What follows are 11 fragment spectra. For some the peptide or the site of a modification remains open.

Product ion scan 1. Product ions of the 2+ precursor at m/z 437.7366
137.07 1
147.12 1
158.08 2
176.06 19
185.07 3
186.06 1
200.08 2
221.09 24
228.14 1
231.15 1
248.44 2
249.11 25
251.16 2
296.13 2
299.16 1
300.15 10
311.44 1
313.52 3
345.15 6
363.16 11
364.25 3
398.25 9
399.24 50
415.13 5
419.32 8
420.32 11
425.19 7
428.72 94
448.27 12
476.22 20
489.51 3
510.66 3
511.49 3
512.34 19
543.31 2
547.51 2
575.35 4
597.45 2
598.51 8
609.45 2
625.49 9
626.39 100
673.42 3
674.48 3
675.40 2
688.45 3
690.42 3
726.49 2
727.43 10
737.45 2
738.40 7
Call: FTNIVDR[Label:13C(6)15N(4)]
Reliability: 0.99
Explained intensity: 75%
From protein: Adenylosuccinate lyase (purB, Q99SX9)
Labelled peaks:
137.07 1 ?
147.12 1 ?
158.08 2 ?
176.06 19 ?
185.07 3 y1
186.06 1 ?
200.08 2 ?
221.09 24 a2
228.14 1 ?
231.15 1 b2-H2O
248.44 2 ?
249.11 25 b2
251.16 2 ?
296.13 2 ?
299.16 1 ?
300.15 10 y2
311.44 1 ?
313.52 3 ?
345.15 6 b3-H2O
363.16 11 b3
364.25 3 ?
398.25 9 ?
399.24 50 y3
415.13 5 ?
419.32 8 ?
420.32 11 ?
425.19 7 ?
428.72 94 parent-H2O 2+
448.27 12 a4
476.22 20 b4
489.51 3 ?
510.66 3 ?
511.49 3 ?
512.34 19 y4
543.31 2 ?
547.51 2 ?
575.35 4 b5
597.45 2 ?
598.51 8 ?
609.45 2 ?
625.49 9 ?
626.39 100 y5
673.42 3 b6-NH3
674.48 3 ?
675.40 2 ?
688.45 3 ?
690.42 3 b6
726.49 2 ?
727.43 10 y6
737.45 2 ?
738.40 7 ?

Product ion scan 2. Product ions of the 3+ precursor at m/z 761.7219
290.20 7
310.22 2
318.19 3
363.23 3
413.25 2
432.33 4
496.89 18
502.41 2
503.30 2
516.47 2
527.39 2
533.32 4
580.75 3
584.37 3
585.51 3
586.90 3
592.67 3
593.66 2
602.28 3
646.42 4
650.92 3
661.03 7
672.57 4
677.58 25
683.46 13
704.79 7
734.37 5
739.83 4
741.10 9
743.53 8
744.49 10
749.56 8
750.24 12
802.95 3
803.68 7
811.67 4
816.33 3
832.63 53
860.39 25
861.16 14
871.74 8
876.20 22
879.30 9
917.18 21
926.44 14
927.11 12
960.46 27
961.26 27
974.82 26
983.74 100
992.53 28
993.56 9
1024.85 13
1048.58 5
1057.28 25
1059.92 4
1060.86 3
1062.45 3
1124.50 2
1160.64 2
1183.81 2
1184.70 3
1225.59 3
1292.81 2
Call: [Carbamidomethyl]-LFNTSPVFSQIPGPNHVESR
Reliability: 0.35
Labelled peaks:
290.20 7 a2
310.22 2 ?
318.19 3 b2
363.23 3 ?
413.25 2 ?
432.33 4 b3
496.89 18 y9 2+
502.41 2 ?
503.30 2 ?
516.47 2 ?
527.39 2 ?
533.32 4 b4
580.75 3 b10-H2O 2+
584.37 3 ?
585.51 3 ?
586.90 3 ?
592.67 3 ?
593.66 2 ?
602.28 3 b5-H2O
646.42 4 b11 2+
650.92 3 ?
661.03 7 y12 2+
672.57 4 ?
677.58 25 ?
683.46 13 ?
704.79 7 ?
734.37 5 y13 2+
739.83 4 ?
741.10 9 y6
743.53 8 ?
744.49 10 ?
749.56 8 ?
750.24 12 ?
802.95 3 ?
803.68 7 ?
811.67 4 ?
816.33 3 b7
832.63 53 y15 2+
860.39 25 ?
861.16 14 ?
871.74 8 ?
876.20 22 y16 2+
879.30 9 ?
917.18 21 ?
926.44 14 y17 2+
927.11 12 ?
960.46 27 ?
961.26 27 ?
974.82 26 ?
983.74 100 y18 2+
992.53 28 y9
993.56 9 y9 isotope
1024.85 13 ?
1048.58 5 ?
1057.28 25 y19 2+
1059.92 4 ?
1060.86 3 ?
1062.45 3 ?
1124.50 2 ?
1160.64 2 b10-H2O
1183.81 2 ?
1184.70 3 ?
1225.59 3 ?
1292.81 2 ?

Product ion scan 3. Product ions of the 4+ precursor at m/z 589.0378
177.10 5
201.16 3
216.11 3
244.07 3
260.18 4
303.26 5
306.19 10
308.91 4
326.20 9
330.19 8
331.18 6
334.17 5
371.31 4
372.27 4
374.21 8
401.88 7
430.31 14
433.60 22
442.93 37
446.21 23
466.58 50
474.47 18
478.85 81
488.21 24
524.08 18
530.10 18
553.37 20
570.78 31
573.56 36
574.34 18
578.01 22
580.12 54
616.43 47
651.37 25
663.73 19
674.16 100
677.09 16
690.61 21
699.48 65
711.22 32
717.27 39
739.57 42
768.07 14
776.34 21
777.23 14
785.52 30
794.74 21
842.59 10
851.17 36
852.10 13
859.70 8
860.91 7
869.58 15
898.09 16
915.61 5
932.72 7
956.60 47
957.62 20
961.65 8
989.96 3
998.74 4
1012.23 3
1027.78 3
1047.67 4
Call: [Carbamidomethyl]-FENKDANGQQHAPGWGLDALK
Reliability: 0.75
Labelled peaks:
177.10 5 a1
201.16 3 ?
216.11 3 ?
244.07 3 ?
260.18 4 y2
303.26 5 ?
306.19 10 a2
308.91 4 y6 2+
326.20 9 ?
330.19 8 ?
331.18 6 ?
334.17 5 b2
371.31 4 ?
372.27 4 ?
374.21 8 ?
401.88 7 y7 2+
430.31 14 b3-H2O or y8 2+
433.60 22 ?
442.93 37 b11 3+
446.21 23 y4
466.58 50 ?
474.47 18 y13 3+
478.85 81 y9 2+
488.21 24 ?
524.08 18 ?
530.10 18 ?
553.37 20 ?
570.78 31 ?
573.56 36 ?
574.34 18 ?
578.01 22 ?
580.12 54 b15 3+
616.43 47 y6
651.37 25 ?
663.73 19 b11 2+
674.16 100 y19 3+
677.09 16 ?
690.61 21 b12-H2O 2+
699.48 65 b12 2+
711.22 32 y13 2+
717.27 39 y20 3+
739.57 42 y14 2+
768.07 14 ?
776.34 21 b14 2+
777.23 14 ?
785.52 30 y7-NH3
794.74 21 ?
842.59 10 ?
851.17 36 ?
852.10 13 ?
859.70 8 y8
860.91 7 ?
869.58 15 b15 2+
898.09 16 b16 2+
915.61 5 ?
932.72 7 ?
956.60 47 y9
957.62 20 y9 isotope
961.65 8 ?
989.96 3 ?
998.74 4 ?
1012.23 3 b18 2+
1027.78 3 y10
1047.67 4 b19 2+

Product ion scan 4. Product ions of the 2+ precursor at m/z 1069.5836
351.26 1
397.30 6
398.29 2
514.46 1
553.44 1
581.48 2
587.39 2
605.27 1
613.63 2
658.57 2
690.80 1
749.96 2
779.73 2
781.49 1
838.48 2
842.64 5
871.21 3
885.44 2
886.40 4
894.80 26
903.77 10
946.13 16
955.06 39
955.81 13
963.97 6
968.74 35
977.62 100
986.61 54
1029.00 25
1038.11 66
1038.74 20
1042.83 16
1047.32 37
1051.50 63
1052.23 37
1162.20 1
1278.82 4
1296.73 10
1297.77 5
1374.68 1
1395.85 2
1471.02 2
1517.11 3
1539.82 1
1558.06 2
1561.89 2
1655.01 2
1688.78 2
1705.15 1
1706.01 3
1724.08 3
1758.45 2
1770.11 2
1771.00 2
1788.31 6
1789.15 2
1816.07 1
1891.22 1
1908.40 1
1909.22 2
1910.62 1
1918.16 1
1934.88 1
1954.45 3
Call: R[Label:13C(6)15N(4)]VGGSNYQVPVEVR[Label:13C(6)15N(4)]PER[Label:13C(6)15N(4)]R[Label:13C(6)15N(4)]
Reliability: 0.99
Explained intensity: 47%
From protein: Small ribosomal subunit protein uS7 (rpsG, A6QEJ8)
Labelled peaks:
351.26 1 ?
397.30 6 ?
398.29 2 ?
514.46 1 ?
553.44 1 ?
581.48 2 ?
587.39 2 ?
605.27 1 ?
613.63 2 ?
658.57 2 ?
690.80 1 ?
749.96 2 ?
779.73 2 ?
781.49 1 ?
838.48 2 ?
842.64 5 y6
871.21 3 y14-H2O 2+
885.44 2 ?
886.40 4 ?
894.80 26 b16 2+
903.77 10 ?
946.13 16 ?
955.06 39 ?
955.81 13 ?
963.97 6 ?
968.74 35 b17-H2O 2+
977.62 100 b17 2+ or y17-H2O 2+
986.61 54 y17 2+
1029.00 25 ?
1038.11 66 ?
1038.74 20 ?
1042.83 16 ?
1047.32 37 ?
1051.50 63 b10-NH3
1052.23 37 ?
1162.20 1 ?
1278.82 4 b12-H2O
1296.73 10 b12
1297.77 5 b12 isotope
1374.68 1 ?
1395.85 2 b13
1471.02 2 ?
1517.11 3 ?
1539.82 1 ?
1558.06 2 ?
1561.89 2 b14
1655.01 2 ?
1688.78 2 ?
1705.15 1 ?
1706.01 3 ?
1724.08 3 ?
1758.45 2 ?
1770.11 2 ?
1771.00 2 ?
1788.31 6 b16
1789.15 2 b16 isotope
1816.07 1 ?
1891.22 1 ?
1908.40 1 ?
1909.22 2 ?
1910.62 1 ?
1918.16 1 ?
1934.88 1 ?
1954.45 3 ?

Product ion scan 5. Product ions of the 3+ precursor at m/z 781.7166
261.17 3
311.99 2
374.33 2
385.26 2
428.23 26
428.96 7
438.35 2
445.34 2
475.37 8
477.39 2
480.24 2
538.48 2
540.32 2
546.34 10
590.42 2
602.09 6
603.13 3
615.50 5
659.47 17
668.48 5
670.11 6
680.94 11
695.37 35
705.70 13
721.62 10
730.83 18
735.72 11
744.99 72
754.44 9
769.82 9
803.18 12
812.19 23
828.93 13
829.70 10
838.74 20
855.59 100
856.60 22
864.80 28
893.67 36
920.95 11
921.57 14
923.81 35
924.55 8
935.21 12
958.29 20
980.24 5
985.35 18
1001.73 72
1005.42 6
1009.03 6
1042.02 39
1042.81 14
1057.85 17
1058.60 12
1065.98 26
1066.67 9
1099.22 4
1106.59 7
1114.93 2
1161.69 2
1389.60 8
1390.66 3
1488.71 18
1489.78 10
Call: DLLSEYDFPGDDVPVIAGSALK + a sodium ion in place of a proton (+21.982 Da) (site open)
Reliability: 0.90
From protein: Elongation factor Tu (tuf, A6QEK0)
Labelled peaks:
261.17 3 ?
311.99 2 ?
374.33 2 ?
385.26 2 ?
428.23 26 y9 2+
428.96 7 ?
438.35 2 ?
445.34 2 ?
475.37 8 y5
477.39 2 ?
480.24 2 ?
538.48 2 ?
540.32 2 b5-H2O
546.34 10 y6
590.42 2 ?
602.09 6 ?
603.13 3 ?
615.50 5 ?
659.47 17 y7
668.48 5 ?
670.11 6 ?
680.94 11 y14 2+
695.37 35 b12 2+
705.70 13 ?
721.62 10 b6
730.83 18 ?
735.72 11 ?
744.99 72 b13 2+
754.44 9 y15 2+
769.82 9 ?
803.18 12 y16-H2O 2+
812.19 23 y16 2+
828.93 13 ?
829.70 10 ?
838.74 20 ?
855.59 100 y9
856.60 22 y9 isotope
864.80 28 ?
893.67 36 y17 2+
920.95 11 ?
921.57 14 ?
923.81 35 ?
924.55 8 ?
935.21 12 b17 2+
958.29 20 y18 2+
980.24 5 ?
985.35 18 ?
1001.73 72 y19 2+
1005.42 6 ?
1009.03 6 ?
1042.02 39 b20 2+
1042.81 14 ?
1057.85 17 y20 2+
1058.60 12 ?
1065.98 26 ?
1066.67 9 ?
1099.22 4 b21 2+
1106.59 7 ?
1114.93 2 ?
1161.69 2 ?
1389.60 8 b12
1390.66 3 b12 isotope
1488.71 18 b13
1489.78 10 b13 isotope

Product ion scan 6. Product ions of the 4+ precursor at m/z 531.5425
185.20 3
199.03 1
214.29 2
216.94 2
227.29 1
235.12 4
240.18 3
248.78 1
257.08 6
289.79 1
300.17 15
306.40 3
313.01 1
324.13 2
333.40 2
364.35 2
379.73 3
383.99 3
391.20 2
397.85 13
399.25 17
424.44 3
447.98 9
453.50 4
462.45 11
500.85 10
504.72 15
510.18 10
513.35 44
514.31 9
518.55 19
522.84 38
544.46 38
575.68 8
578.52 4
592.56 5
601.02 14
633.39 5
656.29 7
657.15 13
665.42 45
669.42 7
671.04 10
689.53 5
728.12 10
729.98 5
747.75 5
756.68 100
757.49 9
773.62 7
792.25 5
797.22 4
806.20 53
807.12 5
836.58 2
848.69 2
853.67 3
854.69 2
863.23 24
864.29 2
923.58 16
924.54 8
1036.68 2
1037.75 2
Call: ILHLTSEEIPHAIGVNVDR[Label:13C(6)15N(4)]
Reliability: 0.99
Explained intensity: 70%
From protein: GTPase Era (era, A6QHB0)
Labelled peaks:
185.20 3 y1
199.03 1 ?
214.29 2 ?
216.94 2 ?
227.29 1 ?
235.12 4 ?
240.18 3 ?
248.78 1 ?
257.08 6 ?
289.79 1 ?
300.17 15 y2
306.40 3 ?
313.01 1 ?
324.13 2 ?
333.40 2 b6 2+
364.35 2 ?
379.73 3 ?
383.99 3 ?
391.20 2 ?
397.85 13 b7 2+
399.25 17 y3
424.44 3 ?
447.98 9 b12 3+
453.50 4 ?
462.45 11 b8 2+
500.85 10 ?
504.72 15 b14 3+
510.18 10 ?
513.35 44 y4
514.31 9 y4 isotope
518.55 19 ?
522.84 38 ?
544.46 38 y10 2+
575.68 8 ?
578.52 4 b5
592.56 5 ?
601.02 14 y11 2+
633.39 5 ?
656.29 7 ?
657.15 13 ?
665.42 45 b6 or y12 2+
669.42 7 y6
671.04 10 y18 3+
689.53 5 ?
728.12 10 b13 2+
729.98 5 y13 2+
747.75 5 ?
756.68 100 b14 2+
757.49 9 ?
773.62 7 y14 2+
792.25 5 ?
797.22 4 ?
806.20 53 b15 2+
807.12 5 ?
836.58 2 ?
848.69 2 ?
853.67 3 ?
854.69 2 ?
863.23 24 b16 2+
864.29 2 ?
923.58 16 b8
924.54 8 b8 isotope
1036.68 2 b9
1037.75 2 ?

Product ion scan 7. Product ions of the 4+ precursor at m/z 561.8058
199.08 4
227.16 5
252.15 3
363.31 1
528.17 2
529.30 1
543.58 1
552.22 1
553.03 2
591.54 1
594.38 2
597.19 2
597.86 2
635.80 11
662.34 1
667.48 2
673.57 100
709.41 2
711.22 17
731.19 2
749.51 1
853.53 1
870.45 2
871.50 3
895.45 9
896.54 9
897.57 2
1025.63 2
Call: ILLDESIHGVFTGLDAQHLR[Label:13C(6)15N(4)]
Reliability: 0.90
Explained intensity: 77%
From protein: ribonucleoside-diphosphate reductase (nrdF, A0A0H3K6R4)
Labelled peaks:
199.08 4 a2
227.16 5 b2
252.15 3 ?
363.31 1 ?
528.17 2 ?
529.30 1 ?
543.58 1 ?
552.22 1 ?
553.03 2 ?
591.54 1 ?
594.38 2 ?
597.19 2 ?
597.86 2 ?
635.80 11 y17 3+
662.34 1 ?
667.48 2 ?
673.57 100 y18 3+
709.41 2 ?
711.22 17 y19 3+
731.19 2 ?
749.51 1 ?
853.53 1 ?
870.45 2 ?
871.50 3 ?
895.45 9 y16 2+
896.54 9 ?
897.57 2 ?
1025.63 2 ?

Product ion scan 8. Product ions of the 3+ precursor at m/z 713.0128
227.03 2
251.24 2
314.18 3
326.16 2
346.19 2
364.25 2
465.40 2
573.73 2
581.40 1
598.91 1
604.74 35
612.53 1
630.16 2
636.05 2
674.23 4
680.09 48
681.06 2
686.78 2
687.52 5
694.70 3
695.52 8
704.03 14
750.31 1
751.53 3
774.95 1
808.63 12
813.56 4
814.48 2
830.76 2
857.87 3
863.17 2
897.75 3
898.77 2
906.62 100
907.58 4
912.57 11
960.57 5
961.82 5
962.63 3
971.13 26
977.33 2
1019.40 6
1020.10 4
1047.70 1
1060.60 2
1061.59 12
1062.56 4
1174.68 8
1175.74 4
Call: VPEPVNQNIYEMNR[Label:13C(6)15N(4)]EER[Label:13C(6)15N(4)]
Reliability: 0.99
Explained intensity: 67%
Labelled peaks:
227.03 2 ?
251.24 2 ?
314.18 3 y2
326.16 2 b3
346.19 2 ?
364.25 2 ?
465.40 2 ?
573.73 2 ?
581.40 1 ?
598.91 1 ?
604.74 35 y14 3+
612.53 1 ?
630.16 2 ?
636.05 2 ?
674.23 4 ?
680.09 48 y16 3+
681.06 2 ?
686.78 2 ?
687.52 5 y10 2+
694.70 3 ?
695.52 8 ?
704.03 14 ?
750.31 1 ?
751.53 3 y11 2+
774.95 1 ?
808.63 12 y12 2+
813.56 4 ?
814.48 2 ?
830.76 2 ?
857.87 3 y13 2+
863.17 2 ?
897.75 3 ?
898.77 2 ?
906.62 100 y14 2+
907.58 4 ?
912.57 11 b15 2+
960.57 5 ?
961.82 5 ?
962.63 3 ?
971.13 26 y15 2+
977.33 2 ?
1019.40 6 y16 2+
1020.10 4 ?
1047.70 1 ?
1060.60 2 ?
1061.59 12 ?
1062.56 4 ?
1174.68 8 ?
1175.74 4 ?

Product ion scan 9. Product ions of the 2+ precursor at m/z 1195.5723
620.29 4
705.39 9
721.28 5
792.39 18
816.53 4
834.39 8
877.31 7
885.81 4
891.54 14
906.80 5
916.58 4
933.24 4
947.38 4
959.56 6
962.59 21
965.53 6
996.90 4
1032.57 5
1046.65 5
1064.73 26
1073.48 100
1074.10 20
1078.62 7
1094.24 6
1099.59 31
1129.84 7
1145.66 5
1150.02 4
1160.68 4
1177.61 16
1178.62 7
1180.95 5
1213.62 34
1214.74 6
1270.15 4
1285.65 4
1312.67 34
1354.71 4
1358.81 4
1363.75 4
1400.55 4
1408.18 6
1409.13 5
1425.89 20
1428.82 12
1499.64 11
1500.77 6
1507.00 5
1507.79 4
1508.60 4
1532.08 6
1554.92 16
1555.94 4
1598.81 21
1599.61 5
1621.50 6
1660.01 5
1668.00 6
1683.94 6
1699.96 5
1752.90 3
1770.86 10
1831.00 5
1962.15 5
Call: MLPMFSEELVNHAVSYLEDR[Label:13C(6)15N(4)]
Reliability: 0.99
Explained intensity: 71%
From protein: Type II NADH:quinone oxidoreductase (SAV0941, Q99VE0)
Labelled peaks:
620.29 4 b5
705.39 9 y5
721.28 5 ?
792.39 18 y6
816.53 4 ?
834.39 8 ?
877.31 7 ?
885.81 4 ?
891.54 14 y7
906.80 5 ?
916.58 4 ?
933.24 4 ?
947.38 4 b8-H2O
959.56 6 y16 2+
962.59 21 y8
965.53 6 b8
996.90 4 ?
1032.57 5 ?
1046.65 5 ?
1064.73 26 y18-H2O 2+
1073.48 100 y18 2+
1074.10 20 ?
1078.62 7 b9
1094.24 6 ?
1099.59 31 y9
1129.84 7 ?
1145.66 5 ?
1150.02 4 ?
1160.68 4 ?
1177.61 16 b10
1178.62 7 b10 isotope
1180.95 5 ?
1213.62 34 y10
1214.74 6 y10 isotope
1270.15 4 ?
1285.65 4 ?
1312.67 34 y11
1354.71 4 ?
1358.81 4 ?
1363.75 4 ?
1400.55 4 ?
1408.18 6 ?
1409.13 5 ?
1425.89 20 y12
1428.82 12 b12
1499.64 11 b13
1500.77 6 b13 isotope
1507.00 5 ?
1507.79 4 ?
1508.60 4 ?
1532.08 6 ?
1554.92 16 y13
1555.94 4 y13 isotope
1598.81 21 b14
1599.61 5 b14 isotope
1621.50 6 ?
1660.01 5 ?
1668.00 6 ?
1683.94 6 y14
1699.96 5 ?
1752.90 3 y15-H2O
1770.86 10 y15
1831.00 5 b16-H2O
1962.15 5 ?

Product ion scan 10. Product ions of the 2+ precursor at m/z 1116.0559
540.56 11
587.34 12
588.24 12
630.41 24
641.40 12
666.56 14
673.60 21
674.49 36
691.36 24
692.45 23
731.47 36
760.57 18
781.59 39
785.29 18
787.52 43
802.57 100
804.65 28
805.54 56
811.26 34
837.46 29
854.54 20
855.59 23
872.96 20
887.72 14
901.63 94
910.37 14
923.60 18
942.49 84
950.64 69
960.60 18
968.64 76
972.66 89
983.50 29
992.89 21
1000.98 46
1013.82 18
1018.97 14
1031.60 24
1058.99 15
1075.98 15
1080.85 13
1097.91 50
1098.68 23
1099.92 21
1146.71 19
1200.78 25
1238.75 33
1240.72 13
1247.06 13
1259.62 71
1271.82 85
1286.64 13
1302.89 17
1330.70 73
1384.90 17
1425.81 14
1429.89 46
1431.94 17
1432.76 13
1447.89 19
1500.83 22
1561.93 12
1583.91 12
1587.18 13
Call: [Delta:H(2)C(2)]-SGETEDTTIADIAVATNAGQIK
Reliability: 0.35
Labelled peaks:
540.56 11 ?
587.34 12 ?
588.24 12 ?
630.41 24 y6
641.40 12 ?
666.56 14 ?
673.60 21 ?
674.49 36 ?
691.36 24 ?
692.45 23 ?
731.47 36 y7
760.57 18 ?
781.59 39 ?
785.29 18 ?
787.52 43 ?
802.57 100 y8
804.65 28 ?
805.54 56 ?
811.26 34 ?
837.46 29 ?
854.54 20 ?
855.59 23 ?
872.96 20 ?
887.72 14 ?
901.63 94 y9
910.37 14 ?
923.60 18 ?
942.49 84 b9-H2O
950.64 69 ?
960.60 18 b9
968.64 76 ?
972.66 89 y10
983.50 29 ?
992.89 21 ?
1000.98 46 ?
1013.82 18 ?
1018.97 14 ?
1031.60 24 b10
1058.99 15 ?
1075.98 15 ?
1080.85 13 ?
1097.91 50 ?
1098.68 23 ?
1099.92 21 ?
1146.71 19 b11
1200.78 25 y12
1238.75 33 ?
1240.72 13 ?
1247.06 13 ?
1259.62 71 b12
1271.82 85 y13
1286.64 13 ?
1302.89 17 ?
1330.70 73 b13
1384.90 17 y14
1425.81 14 ?
1429.89 46 b14
1431.94 17 ?
1432.76 13 ?
1447.89 19 ?
1500.83 22 b15
1561.93 12 ?
1583.91 12 b16-H2O
1587.18 13 ?

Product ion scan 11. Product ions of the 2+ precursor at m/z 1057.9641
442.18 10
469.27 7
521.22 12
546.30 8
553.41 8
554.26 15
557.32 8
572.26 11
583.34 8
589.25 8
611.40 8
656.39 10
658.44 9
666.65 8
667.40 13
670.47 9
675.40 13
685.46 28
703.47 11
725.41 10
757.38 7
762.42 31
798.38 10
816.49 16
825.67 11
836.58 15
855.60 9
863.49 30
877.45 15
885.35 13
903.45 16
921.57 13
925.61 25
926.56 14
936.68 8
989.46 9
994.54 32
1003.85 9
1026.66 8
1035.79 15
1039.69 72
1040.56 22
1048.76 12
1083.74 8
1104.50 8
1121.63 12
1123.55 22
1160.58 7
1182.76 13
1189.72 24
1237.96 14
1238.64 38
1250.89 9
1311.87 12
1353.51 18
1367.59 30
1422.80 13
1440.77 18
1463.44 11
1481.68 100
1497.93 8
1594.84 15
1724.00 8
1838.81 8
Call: LYDEINEDEMTSEDYLK[Label:13C(6)15N(2)]
Reliability: 0.99
Explained intensity: 42%
From protein: Uncharacterized protein (NWMN_1374, A0A0H3KCT4)
Labelled peaks:
442.18 10 ?
469.27 7 ?
521.22 12 b4
546.30 8 y4
553.41 8 y9-H2O 2+
554.26 15 ?
557.32 8 ?
572.26 11 ?
583.34 8 ?
589.25 8 ?
611.40 8 ?
656.39 10 ?
658.44 9 y5-NH3
666.65 8 ?
667.40 13 ?
670.47 9 ?
675.40 13 y5
685.46 28 ?
703.47 11 ?
725.41 10 ?
757.38 7 ?
762.42 31 y6
798.38 10 ?
816.49 16 ?
825.67 11 ?
836.58 15 ?
855.60 9 ?
863.49 30 y7
877.45 15 b7
885.35 13 ?
903.45 16 ?
921.57 13 ?
925.61 25 ?
926.56 14 ?
936.68 8 ?
989.46 9 ?
994.54 32 y8
1003.85 9 ?
1026.66 8 ?
1035.79 15 ?
1039.69 72 ?
1040.56 22 ?
1048.76 12 ?
1083.74 8 ?
1104.50 8 b9-NH3
1121.63 12 b9
1123.55 22 y9
1160.58 7 ?
1182.76 13 ?
1189.72 24 ?
1237.96 14 ?
1238.64 38 y10
1250.89 9 ?
1311.87 12 ?
1353.51 18 b11
1367.59 30 y11
1422.80 13 ?
1440.77 18 b12
1463.44 11 ?
1481.68 100 y12
1497.93 8 ?
1594.84 15 y13
1724.00 8 ?
1838.81 8 y15

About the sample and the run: Source organism: Staphylococcus aureus subsp. aureus str. Newman. Proteolysis: trypsin. Fragments were measured at unit resolution, so match them within 0.5 m/z.